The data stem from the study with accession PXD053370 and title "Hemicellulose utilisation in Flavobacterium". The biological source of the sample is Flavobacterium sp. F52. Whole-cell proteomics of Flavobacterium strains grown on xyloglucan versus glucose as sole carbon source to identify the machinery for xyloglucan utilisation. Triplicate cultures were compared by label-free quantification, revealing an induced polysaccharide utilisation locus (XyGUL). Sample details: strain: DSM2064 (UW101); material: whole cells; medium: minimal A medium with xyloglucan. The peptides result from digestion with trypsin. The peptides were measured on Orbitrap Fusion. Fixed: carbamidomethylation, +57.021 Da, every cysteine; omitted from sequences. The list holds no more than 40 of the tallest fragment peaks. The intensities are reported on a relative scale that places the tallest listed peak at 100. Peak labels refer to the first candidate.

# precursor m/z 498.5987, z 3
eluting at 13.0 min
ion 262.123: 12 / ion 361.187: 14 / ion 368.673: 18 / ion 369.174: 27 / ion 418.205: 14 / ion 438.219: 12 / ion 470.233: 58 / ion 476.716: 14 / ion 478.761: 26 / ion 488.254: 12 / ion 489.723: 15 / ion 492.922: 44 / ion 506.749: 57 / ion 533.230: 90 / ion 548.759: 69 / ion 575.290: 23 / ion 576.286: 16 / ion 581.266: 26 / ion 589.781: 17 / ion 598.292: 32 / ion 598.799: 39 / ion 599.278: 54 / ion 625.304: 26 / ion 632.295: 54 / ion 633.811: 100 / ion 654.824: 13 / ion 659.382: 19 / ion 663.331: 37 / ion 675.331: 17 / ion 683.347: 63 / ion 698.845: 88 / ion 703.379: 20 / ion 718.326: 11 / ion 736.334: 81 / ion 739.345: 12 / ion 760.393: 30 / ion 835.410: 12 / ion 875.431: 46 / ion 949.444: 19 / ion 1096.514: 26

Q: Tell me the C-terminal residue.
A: K = lysine.

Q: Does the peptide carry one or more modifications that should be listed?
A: No, nothing to report.

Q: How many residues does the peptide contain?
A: 13 amino acid residues.

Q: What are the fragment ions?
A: 470.233 y4 | 599.278 y5 | 736.334 y6 | 368.673 y6(2+) | 835.410 y7 | 418.205 y7(2+) | 949.444 y8 | 1096.514 y9 | 548.759 y9(2+) | 598.292 y10(2+) | 633.811 y11(2+) | 683.347 y12(2+) | 659.382 b6 | 581.266 y5-H2O | 718.326 y6-H2O | 589.781 y10-NH3(2+) | 625.304 y11-NH3(2+) | 492.922 parent-NH3(3+) | 361.187 internal VFN | 598.799 y10(2+) iso1

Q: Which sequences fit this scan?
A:
* KVAVFNVHEHEGK - 99%